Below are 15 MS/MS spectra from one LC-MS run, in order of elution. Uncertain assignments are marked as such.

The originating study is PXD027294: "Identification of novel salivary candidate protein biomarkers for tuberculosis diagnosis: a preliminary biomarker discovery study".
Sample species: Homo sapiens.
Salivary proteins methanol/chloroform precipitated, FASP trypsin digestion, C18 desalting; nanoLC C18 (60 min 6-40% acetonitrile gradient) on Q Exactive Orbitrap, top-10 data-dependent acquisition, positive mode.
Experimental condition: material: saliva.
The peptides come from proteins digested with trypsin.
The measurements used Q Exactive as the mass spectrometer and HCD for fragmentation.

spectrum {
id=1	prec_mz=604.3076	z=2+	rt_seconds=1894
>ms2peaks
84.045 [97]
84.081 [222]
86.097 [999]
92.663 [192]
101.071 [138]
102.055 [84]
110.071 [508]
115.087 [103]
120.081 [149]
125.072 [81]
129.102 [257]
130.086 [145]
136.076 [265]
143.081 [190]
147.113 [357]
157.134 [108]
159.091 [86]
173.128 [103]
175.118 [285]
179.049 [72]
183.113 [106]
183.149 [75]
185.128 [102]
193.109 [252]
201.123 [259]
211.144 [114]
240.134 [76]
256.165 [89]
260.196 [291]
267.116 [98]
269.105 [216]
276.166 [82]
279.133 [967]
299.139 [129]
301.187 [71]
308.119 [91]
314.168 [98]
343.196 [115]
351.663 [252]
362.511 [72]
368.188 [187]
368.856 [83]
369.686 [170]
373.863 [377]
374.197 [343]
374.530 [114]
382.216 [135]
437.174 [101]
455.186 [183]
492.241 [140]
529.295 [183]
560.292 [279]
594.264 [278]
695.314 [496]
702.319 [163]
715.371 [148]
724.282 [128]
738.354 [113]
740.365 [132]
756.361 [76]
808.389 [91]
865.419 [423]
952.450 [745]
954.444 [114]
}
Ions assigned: y1 = 175.118, y2 = 276.166, y5 = 594.264, y6 = 695.314, y7 = 808.389, y8 = 865.419, y9 = 952.450, b2 = 143.081, b3 = 256.165, b4 = 343.196, b2-18 = 125.072, a2 = 115.087, imm. L/I = 86.097
Rank 1: AALSGLTGC[+57.0215]TTR (very high, 99%)
Precursor error: -1.7 ppm | From protein: IgGFc-binding protein (FCGBP, Q9Y6R7) | Residues: 5139-5150 | Observed mass: 1206.601 Da

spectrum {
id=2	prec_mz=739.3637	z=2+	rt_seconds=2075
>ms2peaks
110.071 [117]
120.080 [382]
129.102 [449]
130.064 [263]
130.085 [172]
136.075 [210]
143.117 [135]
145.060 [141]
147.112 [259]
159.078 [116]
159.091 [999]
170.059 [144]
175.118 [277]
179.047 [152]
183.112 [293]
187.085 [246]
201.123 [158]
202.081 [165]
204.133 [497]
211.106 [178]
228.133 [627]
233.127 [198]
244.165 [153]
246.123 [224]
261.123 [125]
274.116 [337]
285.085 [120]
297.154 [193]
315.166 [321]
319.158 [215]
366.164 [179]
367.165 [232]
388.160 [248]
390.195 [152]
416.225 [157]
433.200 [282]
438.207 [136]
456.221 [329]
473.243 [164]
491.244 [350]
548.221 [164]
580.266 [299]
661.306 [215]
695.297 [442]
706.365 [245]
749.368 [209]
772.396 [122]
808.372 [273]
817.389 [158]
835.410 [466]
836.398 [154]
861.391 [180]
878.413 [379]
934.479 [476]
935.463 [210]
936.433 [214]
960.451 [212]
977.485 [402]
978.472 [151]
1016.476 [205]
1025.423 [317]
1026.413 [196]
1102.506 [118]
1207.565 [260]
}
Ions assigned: y1 = 147.112, y3 = 390.195, y4 = 491.244, y6 = 749.368, y7 = 878.413, y8 = 977.485, b2 = 228.133, b3 = 315.166, y1-18 = 129.102, y1-17 = 130.085, y7-17 = 861.391, y8-17 = 960.451, b2-17 = 211.106, b3-18 = 297.154, NSW internal = 388.160, imm. W = 159.091
Rank 1: INSWVESK[+43.0058]TNEK (high, 90%)
Precursor error: -5.4 ppm | From protein: Serpin B13 (SERPINB13, Q9UIV8) | Residues: 148-159 | Observed mass: 1476.713 Da

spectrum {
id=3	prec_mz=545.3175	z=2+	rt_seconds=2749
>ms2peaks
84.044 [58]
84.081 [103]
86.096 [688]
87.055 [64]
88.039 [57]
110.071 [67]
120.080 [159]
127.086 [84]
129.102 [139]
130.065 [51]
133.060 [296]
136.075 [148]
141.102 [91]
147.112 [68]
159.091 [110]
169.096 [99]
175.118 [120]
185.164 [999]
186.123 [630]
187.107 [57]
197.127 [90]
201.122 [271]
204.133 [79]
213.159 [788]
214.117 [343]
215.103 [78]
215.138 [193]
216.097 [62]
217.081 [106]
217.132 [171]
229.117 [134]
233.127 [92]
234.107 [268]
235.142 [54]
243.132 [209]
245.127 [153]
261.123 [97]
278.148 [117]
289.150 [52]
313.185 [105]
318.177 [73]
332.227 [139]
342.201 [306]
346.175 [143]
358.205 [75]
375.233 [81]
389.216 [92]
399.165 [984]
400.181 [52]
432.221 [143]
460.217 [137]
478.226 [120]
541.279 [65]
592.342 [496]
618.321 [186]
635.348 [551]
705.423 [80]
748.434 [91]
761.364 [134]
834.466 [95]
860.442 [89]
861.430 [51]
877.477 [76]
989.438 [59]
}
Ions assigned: y1 = 147.112, y2 = 204.133, y3 = 375.233, y5 = 635.348, y5^2 = 318.177, y6 = 748.434, y7 = 877.477, b2 = 213.159, b3 = 342.201, y1-18 = 129.102, y2-18 = 186.123, y2-17 = 187.107, y3-17 = 358.205, y5-17 = 618.321, y7-17 = 860.442, a2 = 185.164, PYK[+43.0058] internal = 432.221, imm. E-18 = 84.044, imm. K-17 = 84.081, imm. L/I = 86.096, imm. Y = 136.075
Rank 1: VLEIPYK[+43.0058]GK (high, 90%)
Precursor error: -2.3 ppm | Observed mass: 1088.620 Da

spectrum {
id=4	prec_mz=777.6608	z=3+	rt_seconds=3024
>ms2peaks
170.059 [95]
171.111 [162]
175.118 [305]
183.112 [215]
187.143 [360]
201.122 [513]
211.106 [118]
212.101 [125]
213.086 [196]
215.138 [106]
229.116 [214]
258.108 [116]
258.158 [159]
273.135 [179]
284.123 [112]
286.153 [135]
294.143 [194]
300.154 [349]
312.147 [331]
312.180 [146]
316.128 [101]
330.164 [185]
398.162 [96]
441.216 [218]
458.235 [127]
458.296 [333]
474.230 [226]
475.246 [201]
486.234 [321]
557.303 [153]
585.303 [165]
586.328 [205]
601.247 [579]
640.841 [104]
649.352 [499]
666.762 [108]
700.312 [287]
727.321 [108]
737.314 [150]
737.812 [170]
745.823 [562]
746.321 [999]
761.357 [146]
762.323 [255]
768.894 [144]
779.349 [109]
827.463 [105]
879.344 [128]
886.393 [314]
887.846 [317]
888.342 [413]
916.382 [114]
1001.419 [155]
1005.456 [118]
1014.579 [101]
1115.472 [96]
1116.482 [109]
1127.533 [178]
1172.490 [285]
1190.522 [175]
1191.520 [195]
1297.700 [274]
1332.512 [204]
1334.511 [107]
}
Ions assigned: y1 = 175.118, y2 = 312.180, y3 = 441.216, y4 = 601.247, y5 = 700.312, y6 = 886.393, y7 = 1001.419, y8 = 1115.472, y9 = 1172.490, y10 = 1332.512, y10^2 = 666.762, y14^2 = 887.846, b2 = 229.116, b3 = 330.164, y14-17^2 = 879.344, b2-18 = 211.106, a2 = 201.122, y14^2 iso1 = 888.342, y8 iso1 = 1116.482
Rank 1: EVTINPDT[+27.9949]TC[+57.0215]GNDWVC[+57.0215]EHR (low, 40%); else EVTINPDTT[+27.9949]C[+57.0215]GNDWVC[+57.0215]EHR (low, 40%); else another sequence or form (very low, 20%)
Too few site-determining ions to place the modification firmly.
Observed mass: 2329.961 Da

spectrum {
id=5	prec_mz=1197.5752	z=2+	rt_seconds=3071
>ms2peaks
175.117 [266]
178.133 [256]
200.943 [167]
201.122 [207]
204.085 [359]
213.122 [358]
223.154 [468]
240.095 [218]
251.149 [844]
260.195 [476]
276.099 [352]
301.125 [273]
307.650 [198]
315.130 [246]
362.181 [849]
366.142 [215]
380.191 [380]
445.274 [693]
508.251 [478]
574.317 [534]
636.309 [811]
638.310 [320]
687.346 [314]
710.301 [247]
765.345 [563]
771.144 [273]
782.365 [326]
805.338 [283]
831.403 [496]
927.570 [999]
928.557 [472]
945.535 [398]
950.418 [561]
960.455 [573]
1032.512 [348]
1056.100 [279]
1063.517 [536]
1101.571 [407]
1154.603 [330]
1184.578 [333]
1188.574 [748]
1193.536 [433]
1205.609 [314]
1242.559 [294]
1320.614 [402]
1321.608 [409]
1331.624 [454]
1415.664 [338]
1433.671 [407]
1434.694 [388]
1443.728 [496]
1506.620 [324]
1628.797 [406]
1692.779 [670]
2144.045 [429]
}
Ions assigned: y2 = 260.195, y4 = 445.274, y5 = 574.317, y7 = 831.403, y8 = 960.455, y12 = 1443.728, y14 = 1628.797, b2 = 251.149, b3 = 380.191, b4 = 508.251, b5 = 636.309, b6 = 765.345, b8 = 950.418, b9 = 1063.517, b11 = 1320.614, b12 = 1433.671, y10-17 = 1184.578, b3-18 = 362.181, b7-17 = 805.338, b12-18 = 1415.664, a2 = 223.154, parent-17^2 = 1188.574, QEG internal = 315.130, b11 iso1 = 1321.608
Rank 1: HLEQQEGQLEQLEEQEGQLK picked at isotope +1 (low, 55%); else HLEQQEGQLEQ[+0.9840]LEEQEGQLK (very low, 15%); else another sequence or form (very low, 30%)
The extra dalton could be deamidation or an isotope peak.
Observed mass: 2393.136 Da (M+1 peak)

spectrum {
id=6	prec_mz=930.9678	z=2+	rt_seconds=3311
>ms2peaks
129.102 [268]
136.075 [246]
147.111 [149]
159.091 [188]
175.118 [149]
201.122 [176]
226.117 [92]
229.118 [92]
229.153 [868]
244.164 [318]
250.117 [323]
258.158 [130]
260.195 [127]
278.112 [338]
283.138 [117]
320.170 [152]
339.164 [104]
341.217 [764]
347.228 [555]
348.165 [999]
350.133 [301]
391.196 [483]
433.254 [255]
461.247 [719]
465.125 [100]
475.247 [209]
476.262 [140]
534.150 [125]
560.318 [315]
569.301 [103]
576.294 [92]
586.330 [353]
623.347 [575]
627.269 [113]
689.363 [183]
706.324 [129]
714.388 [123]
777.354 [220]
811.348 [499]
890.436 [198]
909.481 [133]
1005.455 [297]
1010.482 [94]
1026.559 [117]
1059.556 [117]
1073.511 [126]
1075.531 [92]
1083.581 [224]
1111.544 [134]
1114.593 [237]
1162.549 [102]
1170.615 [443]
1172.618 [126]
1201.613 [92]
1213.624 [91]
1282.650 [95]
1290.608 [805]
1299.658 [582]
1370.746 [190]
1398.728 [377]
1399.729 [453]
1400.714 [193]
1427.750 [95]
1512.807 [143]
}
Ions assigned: y1 = 147.111, y2 = 244.164, y3 = 341.217, y6 = 623.347, y10 = 1213.624, b2 = 278.112, b3 = 391.196, y1-18 = 129.102, a2 = 250.117, PGQ internal = 283.138, imm. Y = 136.075, imm. W = 159.091
Rank 1: NYLAWYQQK[+43.0058]PGQPPK (high, 90%)
Precursor error: -5.8 ppm | From protein: Immunoglobulin kappa variable 4-1 (IGKV4-1, P06312) | Residues: 57-71 | Observed mass: 1859.921 Da

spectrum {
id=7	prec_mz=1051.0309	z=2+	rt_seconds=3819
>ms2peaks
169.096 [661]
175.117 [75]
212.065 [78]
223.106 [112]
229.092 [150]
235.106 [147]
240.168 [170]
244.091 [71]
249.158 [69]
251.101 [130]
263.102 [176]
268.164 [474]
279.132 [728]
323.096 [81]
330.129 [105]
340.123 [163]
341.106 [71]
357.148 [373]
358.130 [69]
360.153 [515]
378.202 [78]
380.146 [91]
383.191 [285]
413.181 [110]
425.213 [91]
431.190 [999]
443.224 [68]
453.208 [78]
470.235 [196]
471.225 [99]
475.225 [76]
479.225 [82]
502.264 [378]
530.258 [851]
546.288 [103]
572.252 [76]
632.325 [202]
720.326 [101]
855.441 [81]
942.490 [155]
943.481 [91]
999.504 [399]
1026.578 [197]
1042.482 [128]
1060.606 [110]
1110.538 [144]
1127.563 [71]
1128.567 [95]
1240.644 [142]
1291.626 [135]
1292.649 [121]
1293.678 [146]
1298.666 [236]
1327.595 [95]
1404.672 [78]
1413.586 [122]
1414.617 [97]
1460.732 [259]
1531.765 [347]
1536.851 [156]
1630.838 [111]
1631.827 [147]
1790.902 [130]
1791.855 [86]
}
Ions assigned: y5 = 632.325, y8 = 942.490, y9 = 999.504, y10 = 1127.563, y11 = 1240.644, y13 = 1460.732, y14 = 1531.765, y15 = 1630.838, b2 = 229.092, b3 = 357.148, b4 = 470.235, y10-17 = 1110.538, b2-17 = 212.065, b3-17 = 340.123, b4-17 = 453.208, PNVN internal = 425.213, y10 iso1 = 1128.567
Rank 1: NNQLVAGYLQGPNVNLEEK picked at isotope +1 (moderate, 80%); else another sequence or form (very low, 20%)
Observed mass: 2100.047 Da (M+1 peak)

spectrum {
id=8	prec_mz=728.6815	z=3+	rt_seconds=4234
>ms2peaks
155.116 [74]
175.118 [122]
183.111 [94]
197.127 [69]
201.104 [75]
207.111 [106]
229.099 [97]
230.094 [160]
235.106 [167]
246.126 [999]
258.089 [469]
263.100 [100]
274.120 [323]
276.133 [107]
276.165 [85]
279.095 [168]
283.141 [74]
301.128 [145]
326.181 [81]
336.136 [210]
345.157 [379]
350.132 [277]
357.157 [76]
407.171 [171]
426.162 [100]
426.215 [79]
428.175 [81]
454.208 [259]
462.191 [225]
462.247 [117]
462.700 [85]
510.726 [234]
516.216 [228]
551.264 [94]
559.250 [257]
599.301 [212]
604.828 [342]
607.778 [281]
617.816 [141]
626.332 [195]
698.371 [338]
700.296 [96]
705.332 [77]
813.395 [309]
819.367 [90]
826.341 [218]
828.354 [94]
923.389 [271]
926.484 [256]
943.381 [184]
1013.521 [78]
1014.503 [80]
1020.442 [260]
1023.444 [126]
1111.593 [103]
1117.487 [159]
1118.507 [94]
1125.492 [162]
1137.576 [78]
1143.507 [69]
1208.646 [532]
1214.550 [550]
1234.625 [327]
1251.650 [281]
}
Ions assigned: y1 = 175.118, y2 = 276.165, y3 = 462.247, y4 = 599.301, y5 = 698.371, y6 = 813.395, y7 = 926.484, y10 = 1251.650, y10^2 = 626.332, b2 = 274.120, b3 = 345.157, y9-17 = 1137.576, y10-17 = 1234.625, y10-17^2 = 617.816, a2 = 246.126, PGK[+43.0058] internal = 326.181, AYD internal = 350.132, YDF internal = 426.162
Rank 1: C[+57.0215]LAYDFYPGK[+43.0058]IDVHWTR (low, 60%); else another sequence or form (low, 40%)
Observed mass: 2183.023 Da

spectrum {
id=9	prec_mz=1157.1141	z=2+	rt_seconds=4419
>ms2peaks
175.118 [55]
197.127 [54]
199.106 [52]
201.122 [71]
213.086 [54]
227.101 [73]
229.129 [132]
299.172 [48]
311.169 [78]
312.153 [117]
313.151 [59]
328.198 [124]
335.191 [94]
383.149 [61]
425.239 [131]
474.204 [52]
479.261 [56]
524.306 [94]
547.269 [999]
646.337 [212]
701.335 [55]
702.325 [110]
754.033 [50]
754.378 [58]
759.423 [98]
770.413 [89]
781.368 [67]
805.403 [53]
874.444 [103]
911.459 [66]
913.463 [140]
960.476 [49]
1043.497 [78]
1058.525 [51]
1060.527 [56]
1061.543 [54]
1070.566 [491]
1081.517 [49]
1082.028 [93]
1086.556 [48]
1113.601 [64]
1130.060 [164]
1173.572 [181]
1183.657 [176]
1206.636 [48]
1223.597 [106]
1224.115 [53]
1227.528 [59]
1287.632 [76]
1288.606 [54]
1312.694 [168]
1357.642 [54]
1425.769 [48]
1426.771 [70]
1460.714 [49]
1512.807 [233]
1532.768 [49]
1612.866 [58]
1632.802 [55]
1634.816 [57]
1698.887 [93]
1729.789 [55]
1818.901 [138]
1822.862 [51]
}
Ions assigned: y3 = 335.191, y5 = 547.269, y6 = 646.337, y7 = 759.423, y8 = 874.444, y10 = 1070.566, y11 = 1183.657, y12 = 1312.694, y13 = 1425.769, y14 = 1512.807, y16 = 1698.887, b2 = 229.129, b3 = 328.198, b7 = 702.325, b3-17 = 311.169, PV internal = 197.127, SL internal = 201.122, PD internal = 213.086, PVD internal = 312.153, LPVD internal = 425.239, PVDIV internal = 524.306, y13 iso1 = 1426.771
Rank 1: GK[+43.0058]VASESVSLELPVDIVPDSTK (high, 90%)
Precursor error: +1.1 ppm | From protein: Alpha-2-macroglobulin-like protein 1 (A2ML1, A8K2U0) | Residues: 922-943 | Observed mass: 2312.214 Da

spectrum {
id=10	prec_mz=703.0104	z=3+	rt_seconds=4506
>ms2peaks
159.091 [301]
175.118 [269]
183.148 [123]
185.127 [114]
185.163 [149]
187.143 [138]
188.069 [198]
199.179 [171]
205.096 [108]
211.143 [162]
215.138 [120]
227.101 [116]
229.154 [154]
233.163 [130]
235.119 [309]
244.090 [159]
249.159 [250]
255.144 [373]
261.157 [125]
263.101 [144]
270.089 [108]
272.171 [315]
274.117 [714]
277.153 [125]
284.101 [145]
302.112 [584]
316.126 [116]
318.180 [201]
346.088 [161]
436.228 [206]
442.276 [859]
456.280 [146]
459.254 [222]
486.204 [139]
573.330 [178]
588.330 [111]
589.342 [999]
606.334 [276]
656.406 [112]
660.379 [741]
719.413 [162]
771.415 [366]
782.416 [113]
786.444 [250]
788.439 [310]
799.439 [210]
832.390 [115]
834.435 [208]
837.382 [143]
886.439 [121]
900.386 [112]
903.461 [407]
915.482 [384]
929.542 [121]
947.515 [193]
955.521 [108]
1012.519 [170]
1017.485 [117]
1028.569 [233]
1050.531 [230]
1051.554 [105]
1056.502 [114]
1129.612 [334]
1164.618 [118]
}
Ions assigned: y1 = 175.118, y2 = 272.171, y4 = 442.276, y5 = 589.342, y6 = 660.379, y7 = 788.439, y8 = 903.461, y9 = 1050.531, b2 = 302.112, b13^2 = 832.390, y2-17 = 255.144, y7-17 = 771.415, y8-17 = 886.439, b2-18 = 284.101, a2 = 274.117, LP-28 internal = 183.148, FG internal = 205.096, LP internal = 211.143, LF-28 internal = 233.163, PH internal = 235.119, DQ internal = 244.090, LF internal = 261.157, FD internal = 263.101, FGL internal = 318.180, imm. W = 159.091
Rank 1: DWYPHSRLFDQAFGLPR picked at isotope +2 (high, 90%)
From protein: Heat shock protein beta-1 (HSPB1, P04792) | Residues: 21-37 | Observed mass: 2106.009 Da (M+2 peak)

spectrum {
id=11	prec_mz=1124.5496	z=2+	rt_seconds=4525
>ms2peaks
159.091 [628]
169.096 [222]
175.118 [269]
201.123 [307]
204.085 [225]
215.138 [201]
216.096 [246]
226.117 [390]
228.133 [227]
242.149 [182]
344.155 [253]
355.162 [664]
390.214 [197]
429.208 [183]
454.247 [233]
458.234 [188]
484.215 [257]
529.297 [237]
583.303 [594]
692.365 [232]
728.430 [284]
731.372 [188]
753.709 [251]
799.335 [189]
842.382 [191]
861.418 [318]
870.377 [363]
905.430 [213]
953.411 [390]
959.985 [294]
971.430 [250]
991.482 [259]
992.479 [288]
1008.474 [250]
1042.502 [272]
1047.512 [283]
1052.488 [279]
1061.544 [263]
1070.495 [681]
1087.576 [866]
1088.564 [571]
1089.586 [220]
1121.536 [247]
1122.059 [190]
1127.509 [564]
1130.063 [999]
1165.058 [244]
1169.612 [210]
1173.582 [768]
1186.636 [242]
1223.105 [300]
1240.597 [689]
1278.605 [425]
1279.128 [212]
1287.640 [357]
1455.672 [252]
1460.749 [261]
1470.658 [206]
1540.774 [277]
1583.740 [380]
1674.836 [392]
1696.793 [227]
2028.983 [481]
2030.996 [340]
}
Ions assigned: b8 = 799.335, b9 = 870.377, b10 = 971.430, b11 = 1070.495, b12 = 1127.509, b13 = 1240.597, b15 = 1455.672, b16 = 1583.740, y9-17 = 991.482, b10-18 = 953.411, b11-18 = 1052.488, a9 = 842.382, a11 = 1042.502, SQQ internal = 344.155, y9-17 iso1 = 992.479
Rank 1: HVGTEGSMATVGLSQQLFDSAL (high, 90%)
Precursor error: +0.2 ppm | From protein: BPI fold-containing family B member 2 (BPIFB2, Q8N4F0) | Residues: 247-268 | Observed mass: 2247.085 Da

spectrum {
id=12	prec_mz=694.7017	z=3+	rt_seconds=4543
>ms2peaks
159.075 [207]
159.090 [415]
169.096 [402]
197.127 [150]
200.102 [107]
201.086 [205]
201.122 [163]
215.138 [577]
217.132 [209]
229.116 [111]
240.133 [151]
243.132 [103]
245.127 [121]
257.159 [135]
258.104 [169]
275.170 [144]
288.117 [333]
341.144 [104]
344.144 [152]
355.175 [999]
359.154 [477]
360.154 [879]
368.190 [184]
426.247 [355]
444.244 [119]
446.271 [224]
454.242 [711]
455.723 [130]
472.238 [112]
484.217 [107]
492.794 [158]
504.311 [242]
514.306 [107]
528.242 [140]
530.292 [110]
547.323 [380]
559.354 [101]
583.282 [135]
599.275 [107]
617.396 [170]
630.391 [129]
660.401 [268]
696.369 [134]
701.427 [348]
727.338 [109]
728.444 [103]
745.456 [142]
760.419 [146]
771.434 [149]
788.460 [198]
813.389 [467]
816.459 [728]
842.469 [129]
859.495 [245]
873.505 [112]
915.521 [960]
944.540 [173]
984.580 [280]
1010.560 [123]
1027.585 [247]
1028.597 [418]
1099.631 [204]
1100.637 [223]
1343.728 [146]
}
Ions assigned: y2 = 275.170, y3 = 446.271, y4 = 547.323, y5 = 660.401, y6 = 788.460, y7 = 859.495, y9 = 1027.585, b2 = 243.132, b6 = 696.369, y2-18 = 257.159, y4-17 = 530.292, y6-17 = 771.434, y7-17 = 842.469, y9-17 = 1010.560, a2 = 215.138, PAA internal = 240.133, PAW internal = 355.175, PFD internal = 360.154, PAAQ internal = 368.190, PAWV internal = 454.242, PFDPA internal = 528.242, imm. W = 159.090
Rank 1: EIPAWVPFDPAAQITK[+43.0058]QK (high, 90%)
Precursor error: -5.4 ppm | From protein: Zinc-alpha-2-glycoprotein (AZGP1, P25311) | Residues: 150-167 | Observed mass: 2081.083 Da

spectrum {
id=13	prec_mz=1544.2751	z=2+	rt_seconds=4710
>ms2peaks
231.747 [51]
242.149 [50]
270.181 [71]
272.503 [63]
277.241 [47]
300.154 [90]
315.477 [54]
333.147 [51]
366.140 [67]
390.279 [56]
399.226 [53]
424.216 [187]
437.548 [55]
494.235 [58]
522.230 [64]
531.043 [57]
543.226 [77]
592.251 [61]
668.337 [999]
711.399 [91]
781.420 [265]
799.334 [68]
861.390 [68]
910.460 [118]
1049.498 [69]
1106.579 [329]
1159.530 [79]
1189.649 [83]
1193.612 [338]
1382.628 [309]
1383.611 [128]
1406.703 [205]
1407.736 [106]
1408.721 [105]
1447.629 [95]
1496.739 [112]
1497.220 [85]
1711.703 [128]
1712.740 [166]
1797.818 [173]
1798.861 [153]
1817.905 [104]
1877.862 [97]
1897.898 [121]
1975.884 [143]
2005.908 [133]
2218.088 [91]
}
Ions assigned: y4 = 424.216, y6 = 668.337, y7 = 781.420, y8 = 910.460, y10 = 1106.579, y11 = 1193.612, y16 = 1798.861, b3 = 270.181, b4 = 399.226, b7 = 711.399, b11-17 = 1159.530, b17-17 = 1877.862, LQ internal = 242.149, VAE internal = 300.154, PFGGY internal = 522.230
Rank 1: VVAELQAGTC[+57.0215]FIN[+0.9840]NYNVSPVELPFGGYK (very low, 35%); else VVAELQAGTC[+57.0215]FINN[+0.9840]YNVSPVELPFGGYK (very low, 30%); else VVAELQAGTC[+57.0215]FINNYNVSPVELPFGGYK picked at isotope +1 (very low, 20%); else another sequence or form (very low, 15%)
The extra dalton could be deamidation or an isotope peak.
From protein: 4-trimethylaminobutyraldehyde dehydrogenase (ALDH9A1, P49189) | Residues: 434-461 | Observed mass: 3086.536 Da

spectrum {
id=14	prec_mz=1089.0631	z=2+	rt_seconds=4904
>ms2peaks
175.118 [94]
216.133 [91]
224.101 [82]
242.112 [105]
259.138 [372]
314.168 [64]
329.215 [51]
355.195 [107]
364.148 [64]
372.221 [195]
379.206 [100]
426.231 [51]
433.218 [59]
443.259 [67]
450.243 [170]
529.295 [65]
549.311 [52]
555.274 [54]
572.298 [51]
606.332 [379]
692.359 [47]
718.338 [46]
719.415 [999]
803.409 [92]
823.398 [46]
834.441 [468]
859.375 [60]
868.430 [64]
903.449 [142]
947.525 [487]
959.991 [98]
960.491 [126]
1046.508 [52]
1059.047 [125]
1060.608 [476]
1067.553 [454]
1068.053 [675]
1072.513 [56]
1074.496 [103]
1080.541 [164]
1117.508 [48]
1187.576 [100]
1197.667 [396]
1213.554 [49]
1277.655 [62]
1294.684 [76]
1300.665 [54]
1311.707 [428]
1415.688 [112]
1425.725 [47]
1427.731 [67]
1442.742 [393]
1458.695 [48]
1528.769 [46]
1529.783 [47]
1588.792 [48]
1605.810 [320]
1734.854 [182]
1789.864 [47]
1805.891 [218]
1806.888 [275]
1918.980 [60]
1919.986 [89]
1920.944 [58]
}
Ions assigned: y1 = 175.118, y3 = 379.206, y4 = 450.243, y5 = 549.311, y6 = 606.332, y7 = 719.415, y8 = 834.441, y9 = 947.525, y10 = 1060.608, y11 = 1197.667, y12 = 1311.707, y13 = 1442.742, y14 = 1605.810, y14^2 = 803.409, y15 = 1734.854, y16 = 1805.891, y16^2 = 903.449, y17 = 1918.980, y17^2 = 959.991, b2 = 259.138, b3 = 372.221, b4 = 443.259, b5 = 572.298, b9 = 1117.508, b12 = 1458.695, y4-17 = 433.218, y12-17 = 1294.684, y13-17 = 1425.725, y14-17 = 1588.792, b2-17 = 242.112, b3-17 = 355.195, b4-17 = 426.231, b5-17 = 555.274, b6-17 = 718.338, b10-17 = 1213.554, parent-17^2 = 1080.541, IAE internal = 314.168, AEY internal = 364.148, y17^2 iso1 = 960.491, y16 iso1 = 1806.888, y17 iso1 = 1919.986
Rank 1: SK[+43.0058]IAEYMNHLIDIGVAGFR (high, 90%)
Precursor error: +0.8 ppm | Observed mass: 2176.112 Da

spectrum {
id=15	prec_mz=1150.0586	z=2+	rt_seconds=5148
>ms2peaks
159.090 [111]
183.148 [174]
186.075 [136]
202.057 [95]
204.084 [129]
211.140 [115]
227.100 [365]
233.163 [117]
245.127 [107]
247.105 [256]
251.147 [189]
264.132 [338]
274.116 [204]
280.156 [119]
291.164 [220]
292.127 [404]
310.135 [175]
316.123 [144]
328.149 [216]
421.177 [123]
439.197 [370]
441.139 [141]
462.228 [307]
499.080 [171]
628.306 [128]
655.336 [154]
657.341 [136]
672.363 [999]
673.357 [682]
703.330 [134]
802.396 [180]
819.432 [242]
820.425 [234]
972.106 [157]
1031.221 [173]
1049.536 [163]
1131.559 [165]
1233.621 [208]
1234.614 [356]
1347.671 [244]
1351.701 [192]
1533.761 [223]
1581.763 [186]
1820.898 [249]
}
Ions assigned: nothing assigned
Rank 1: unassigned
Observed mass: 2298.103 Da